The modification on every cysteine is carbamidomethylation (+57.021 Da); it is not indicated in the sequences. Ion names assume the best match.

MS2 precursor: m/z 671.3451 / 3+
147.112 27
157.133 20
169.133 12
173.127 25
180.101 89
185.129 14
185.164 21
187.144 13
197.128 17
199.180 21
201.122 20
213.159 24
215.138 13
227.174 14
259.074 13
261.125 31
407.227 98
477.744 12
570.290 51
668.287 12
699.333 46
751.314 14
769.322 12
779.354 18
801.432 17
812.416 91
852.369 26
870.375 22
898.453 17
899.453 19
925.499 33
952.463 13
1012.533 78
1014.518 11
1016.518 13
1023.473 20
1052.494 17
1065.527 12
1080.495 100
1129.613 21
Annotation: y1 = 147.112; int LS-CO = 173.127; int TL-CO = 187.144; int TL-H2O = 197.128; int II-CO = 199.180; int LS = 201.122; int TL = 215.138; int II = 227.174; int YP = 261.125; y3 = 407.227; b5 = 570.290; b6-NH3 = 668.287; y5 = 699.333; y6 = 812.416; b8-NH3 = 870.375; y7 = 925.499; y8 = 1012.533
Putative peptide: QPDKTDTTLSIIEYPYK (confidence 90%)
Molecular formula: C91H142N20O31
Theoretical neutral mass: 2011.0150 Da
Cleavages seen: 7 of 16
Observed mass: 2011.013 Da

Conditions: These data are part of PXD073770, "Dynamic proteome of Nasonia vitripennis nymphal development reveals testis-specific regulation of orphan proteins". The origin of the sample is Nasonia vitripennis. The protease here was trypsin. These spectra were measured on Q Exactive HF.